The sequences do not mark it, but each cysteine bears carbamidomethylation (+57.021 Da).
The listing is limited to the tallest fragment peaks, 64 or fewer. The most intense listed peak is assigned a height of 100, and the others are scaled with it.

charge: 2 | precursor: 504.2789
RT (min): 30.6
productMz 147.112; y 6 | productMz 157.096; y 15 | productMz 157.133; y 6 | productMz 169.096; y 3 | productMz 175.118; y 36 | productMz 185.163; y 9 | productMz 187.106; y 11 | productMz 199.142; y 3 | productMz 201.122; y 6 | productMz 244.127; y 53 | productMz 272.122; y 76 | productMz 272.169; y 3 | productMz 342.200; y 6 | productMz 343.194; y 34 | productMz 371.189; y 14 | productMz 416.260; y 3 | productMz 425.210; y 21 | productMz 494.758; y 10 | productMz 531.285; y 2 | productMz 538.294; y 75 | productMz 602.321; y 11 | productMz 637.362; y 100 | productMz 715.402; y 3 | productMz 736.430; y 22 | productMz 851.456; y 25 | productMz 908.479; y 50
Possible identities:
1. VGDVVIYSR, near certain, 99%
Theoretical neutral mass: 1006.5447 Da
Precursor error: -1.5 ppm
Share of listed intensity explained: 87%
Measured neutral mass: 1006.543 Da
Order not shown by the fragments: Y7-S8
Peaks accounted for:
ion	m/z
y1	175.118
y3	425.210
y4	538.294
y5	637.362
y6	736.430
y7	851.456
y8	908.479
b2	157.096
b3	272.122
b4	371.189
a3	244.127
a4	343.194
internal VV	199.142

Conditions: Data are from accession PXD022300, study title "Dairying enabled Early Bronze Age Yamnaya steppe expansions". Ancient dental calculus from individuals of the western Eurasian steppe, from the Eneolithic to the Late Bronze Age, was analysed by shotgun palaeoproteomics. The aim was to detect dietary milk proteins and their animal source, and to test whether dairying began at the start of the Early Bronze Age. Each run is one individual's calculus extract. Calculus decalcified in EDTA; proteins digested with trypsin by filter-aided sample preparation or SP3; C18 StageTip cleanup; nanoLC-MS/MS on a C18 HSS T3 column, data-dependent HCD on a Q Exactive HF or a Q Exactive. Sample conditions: organism: Homo sapiens; material: dental calculus (ancient). The proteins underwent trypsin digestion. Which instrument? Q Exactive HF.